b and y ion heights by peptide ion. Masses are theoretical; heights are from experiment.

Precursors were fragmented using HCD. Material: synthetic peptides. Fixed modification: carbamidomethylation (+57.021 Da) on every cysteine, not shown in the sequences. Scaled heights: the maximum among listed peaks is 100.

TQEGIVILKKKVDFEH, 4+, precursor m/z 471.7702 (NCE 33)
156.077;100 [y1]
230.114;35 [b2]
285.119;8 [y2]
359.156;4 [b3]
381.889;5 [y9^3]
387.693;4 [y6^2]
416.178;6 [b4]
419.584;10 [y10^3]
432.188;17 [y3]
451.740;11 [y7^2]
452.606;16 [y11^3]
490.301;3 [y12^3]
509.308;9 [y13^3]
515.788;34 [y8^2]
529.262;5 [b5]
547.215;16 [y4]
552.322;3 [y14^3]
572.330;57 [y9^2]
628.330;2 [b6]
628.872;49 [y10^2]
646.283;16 [y5]
678.406;42 [y11^2]
734.948;2 [y12^2]
763.459;6 [y13^2]
774.378;17 [y6]
902.473;16 [y7]
1030.568;6 [y8]
1143.652;4 [y9]

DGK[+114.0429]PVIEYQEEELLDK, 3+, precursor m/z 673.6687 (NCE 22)
147.113;9 [y1]
173.056;2 [b2]
262.140;30 [y2]
362.703;7 [b6^2]
375.224;21 [y3]
415.194;100 [b3]
427.224;23 [b7^2]
438.221;4 [y7^2]
488.308;14 [y4]
502.251;19 [y8^2]
508.756;16 [b8^2]
512.246;2 [b4]
572.785;15 [b9^2]
583.782;47 [y9^2]
611.315;42 [b5]
617.350;16 [y5]
637.307;12 [b10^2]
648.304;11 [y10^2]
701.828;5 [b11^2]
704.846;7 [y11^2]
724.399;53 [b6]
746.393;50 [y6]
766.349;10 [b12^2]
802.906;99 [y13^2]
822.891;10 [b13^2]
853.441;92 [b7]
875.436;100 [y7]
879.433;4 [b14^2]
923.975;4 [y14^2]
1003.494;54 [y8]
1016.505;21 [b8]
1144.563;9 [b9]
1166.558;35 [y9]
1295.600;13 [y10]
1408.684;4 [y11]

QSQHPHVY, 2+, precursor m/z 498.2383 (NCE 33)
182.081;81 [y1]
216.098;10 [b2]
281.150;41 [y2]
326.664;9 [y5^2]
358.167;20 [b6^2]
407.701;27 [b7^2]
418.208;38 [y3]
481.215;25 [b4]
515.261;100 [y4]
652.320;10 [y5]
715.327;29 [b6]
780.379;9 [y6]
814.395;8 [b7]
867.411;33 [y7]

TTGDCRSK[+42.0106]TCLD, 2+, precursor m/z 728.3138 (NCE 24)
203.103;51 [b2]
247.129;42 [y2]
407.159;18 [y3]
508.207;24 [y4]
605.253;82 [b10^2]
627.266;57 [y10^2]
661.795;100 [b11^2]
677.790;16 [y11^2]
778.315;17 [b7]
948.420;72 [b8]
1049.468;59 [b9]
1209.499;23 [b10]
1253.525;76 [y10]

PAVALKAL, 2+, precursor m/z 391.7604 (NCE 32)
132.102;23 [y1]
169.097;100 [b2]
203.139;17 [y2]
268.166;39 [b3]
326.213;6 [b7^2]
331.234;43 [y3]
339.203;49 [b4]
444.318;12 [y4]
452.287;11 [b5]
515.355;14 [y5]
580.382;2 [b6]
614.424;10 [y6]
651.419;2 [b7]
685.461;11 [y7]

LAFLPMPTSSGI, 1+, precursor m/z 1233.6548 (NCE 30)
185.128;4 [b2]
189.123;2 [y2]
332.197;27 [b3]
363.187;6 [y4]
445.281;4 [b4]
464.235;3 [y5]
542.334;7 [b5]
561.288;100 [y6]
673.374;4 [b6]
692.328;7 [y7]
789.381;47 [y8]
902.465;6 [y9]

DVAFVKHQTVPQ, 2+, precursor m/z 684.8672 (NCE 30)
147.076;18 [y1]
215.103;11 [b2]
244.129;100 [y2]
286.140;13 [b3]
343.198;2 [y3]
433.208;5 [b4]
513.772;3 [b9^2]
532.277;2 [b5]
563.306;4 [b10^2]
577.819;2 [y10^2]
611.833;2 [b11^2]
925.489;3 [b8]
936.526;2 [y8]
1026.537;6 [b9]
1125.605;33 [b10]

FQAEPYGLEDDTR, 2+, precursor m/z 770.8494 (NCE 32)
175.119;4 [y1]
276.134;51 [b2]
276.167;16 [y2]
347.171;28 [b3]
391.194;8 [y3]
476.214;5 [b4]
506.221;4 [y4]
533.246;8 [y9^2]
635.263;7 [y5]
748.347;3 [y6]
805.369;13 [y7]
968.432;8 [y8]
1065.485;100 [y9]
1194.527;10 [y10]
1265.564;37 [y11]

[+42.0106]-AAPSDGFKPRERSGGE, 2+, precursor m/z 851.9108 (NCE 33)
185.092;4 [b2]
282.145;1 [b3]
444.220;1 [y8^2]
505.237;6 [y5]
508.268;2 [y9^2]
541.225;2 [b6]
581.802;1 [y10^2]
610.313;100 [y11^2]
634.279;2 [y6]
667.826;1 [y12^2]
677.847;2 [b12^2]
759.868;9 [y14^2]
778.384;3 [b15^2]
795.387;3 [y15^2]
887.433;3 [y8]
1198.585;1 [b11]

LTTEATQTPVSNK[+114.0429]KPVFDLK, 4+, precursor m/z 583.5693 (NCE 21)
147.113;2 [y1]
215.139;22 [b2]
260.197;15 [y2]
359.710;2 [y6^2]
445.229;2 [b4]
495.952;28 [y12^3]
516.266;3 [b5]
529.635;7 [y13^3]
572.321;3 [y14^3]
606.004;1 [y15^3]
617.314;3 [b6]
629.683;6 [y16^3]
645.364;8 [y10^2]
672.697;4 [y17^3]
691.360;4 [b18^3]
694.898;4 [y11^2]
706.379;51 [y18^3]
718.413;3 [y6]
740.062;11 [y19^3]
743.425;100 [y12^2]
745.373;8 [b7]
793.949;23 [y13^2]
846.420;3 [b8]
857.978;5 [y14^2]
908.502;4 [y15^2]
944.020;7 [y16^2]
1008.542;1 [y17^2]

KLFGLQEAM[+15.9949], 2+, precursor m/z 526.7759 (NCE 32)
166.053;100 [y1]
237.090;36 [y2]
242.186;7 [b2]
344.213;3 [b6^2]
366.133;4 [y3]
389.255;12 [b3]
408.734;3 [b7^2]
494.192;8 [y4]
559.360;28 [b5]
607.276;3 [y5]
687.419;13 [b6]
811.365;4 [y7]
816.461;23 [b7]
887.499;24 [b8]